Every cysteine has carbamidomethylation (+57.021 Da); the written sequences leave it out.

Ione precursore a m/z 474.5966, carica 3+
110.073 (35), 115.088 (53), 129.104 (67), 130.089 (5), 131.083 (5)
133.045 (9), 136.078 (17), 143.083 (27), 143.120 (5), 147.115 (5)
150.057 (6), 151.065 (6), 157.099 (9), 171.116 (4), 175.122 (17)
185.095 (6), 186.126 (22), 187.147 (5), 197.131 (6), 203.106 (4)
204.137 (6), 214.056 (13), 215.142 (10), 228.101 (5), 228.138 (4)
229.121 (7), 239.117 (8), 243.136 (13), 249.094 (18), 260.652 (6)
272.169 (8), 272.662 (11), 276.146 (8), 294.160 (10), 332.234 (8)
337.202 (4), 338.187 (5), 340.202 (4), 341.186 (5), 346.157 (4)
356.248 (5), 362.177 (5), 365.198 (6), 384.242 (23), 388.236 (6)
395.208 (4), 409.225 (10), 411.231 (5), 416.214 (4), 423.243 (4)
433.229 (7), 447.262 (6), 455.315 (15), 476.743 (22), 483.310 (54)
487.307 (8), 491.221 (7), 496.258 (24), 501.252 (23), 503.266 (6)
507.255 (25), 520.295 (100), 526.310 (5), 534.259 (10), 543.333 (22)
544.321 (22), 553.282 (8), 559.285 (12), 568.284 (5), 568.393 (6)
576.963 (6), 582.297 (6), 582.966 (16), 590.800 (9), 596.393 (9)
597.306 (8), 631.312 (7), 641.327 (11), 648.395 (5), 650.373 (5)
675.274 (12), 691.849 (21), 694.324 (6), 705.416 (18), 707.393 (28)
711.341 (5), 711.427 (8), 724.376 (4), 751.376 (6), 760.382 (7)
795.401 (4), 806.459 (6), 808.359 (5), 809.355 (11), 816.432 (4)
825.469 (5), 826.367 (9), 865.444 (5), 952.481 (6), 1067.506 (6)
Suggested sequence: RGAVVIDNTSAYR
Est. probability: 0.99
Formula: C60H100N20O20; Theoretical neutral mass: 1420.7423 Da; Precursor error: +18.0 ppm; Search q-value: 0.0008; Organism: Carnobacterium divergens; Order taken from the database: R1-V4
Labelled peaks:
m/z 175.122: y1
m/z 338.187: y2
m/z 409.225: y3
m/z 496.258: y4
m/z 597.306: y5
m/z 711.341: y6
m/z 384.242: b4
m/z 483.310: b5
m/z 596.393: b6
m/z 711.427: b7
m/z 825.469: b8
m/z 694.324: y6-NH3
m/z 808.359: y7-H2O
m/z 809.355: y7-NH3
m/z 356.248: a4
m/z 455.315: a5
m/z 136.078: imm Y
Likely interfering peptide: TM(ox)IELDGTPNKGK, charge 3, m/z 473.92; its peaks: y1 147.115, y2 204.137, b2 249.094, y3 332.234, b3 362.177, b4 491.221, y5 543.333, y8 816.432

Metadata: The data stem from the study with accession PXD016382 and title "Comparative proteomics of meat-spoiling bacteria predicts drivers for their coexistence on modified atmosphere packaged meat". The sample: material: bacterial cells; medium: meat simulation medium; time: exponential growth phase. Proteolysis was carried out with trypsin. Instrument and fragmentation method: Q Exactive HF-X, HCD.